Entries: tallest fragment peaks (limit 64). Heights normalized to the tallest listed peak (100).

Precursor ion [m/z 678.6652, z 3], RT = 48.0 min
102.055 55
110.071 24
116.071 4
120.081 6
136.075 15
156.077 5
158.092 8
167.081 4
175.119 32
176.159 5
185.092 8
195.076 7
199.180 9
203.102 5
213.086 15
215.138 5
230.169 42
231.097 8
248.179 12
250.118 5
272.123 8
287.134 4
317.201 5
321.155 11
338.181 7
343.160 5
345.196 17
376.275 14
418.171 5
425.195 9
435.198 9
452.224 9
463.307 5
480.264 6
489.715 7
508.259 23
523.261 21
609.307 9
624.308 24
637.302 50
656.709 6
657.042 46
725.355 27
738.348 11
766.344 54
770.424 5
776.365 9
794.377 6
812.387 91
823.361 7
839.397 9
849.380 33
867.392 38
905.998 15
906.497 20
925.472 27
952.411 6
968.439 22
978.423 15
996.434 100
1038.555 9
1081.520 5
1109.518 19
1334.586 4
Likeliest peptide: [TMT6plex]-DYEETELISTTANYR
How sure: high
Other possibilities: none found
Precursor mass error: -2.7 ppm; Bond coverage: 14 of 14; Protein's organism: Homo sapiens; Order not fixed by the main ion series: none
Assigned peaks: E immonium at 102.06, Y immonium at 136.08, y1-NH3+ at 158.09, y1+ at 175.12, int. TT-H2O at 185.09, int. TT at 203.10, int. ET-H2O at 213.09, tag ion at 230.17, int. ET at 231.10, int. TAN at 287.13, a1+ at 317.20, y2-NH3+ at 321.16, y2+ at 338.18, b1+ at 345.20, y3-NH3+ at 435.20, y3+ at 452.22, a2+ at 480.26, b2+ at 508.26, y4+ at 523.26, a3+ at 609.31, y5+ at 624.31, b3+ at 637.30, y6+ at 725.36, a4+ at 738.35, b4+ at 766.34, y7-H2O+ at 794.38, y7+ at 812.39, a5+ at 839.40, b5-H2O+ at 849.38, b5+ at 867.39, y8+ at 925.47, a6+ at 968.44, b6-H2O+ at 978.42, b6+ at 996.43, y9+ at 1038.56, a7+ at 1081.52, b7+ at 1109.52

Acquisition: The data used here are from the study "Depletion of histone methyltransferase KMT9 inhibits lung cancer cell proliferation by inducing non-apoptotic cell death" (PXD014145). organism=Homo sapiens. Conditions of this sample: strain: A549; material: cells; time: 3 days after transfection; medium: DMEM with 10% fetal calf serum; mixed conditions: siControl and siKMT9alpha knock-down, 4 replicates each. Peptides were generated by digestion with trypsin. The instrument in this experiment was Q Exactive; ions were fragmented by HCD.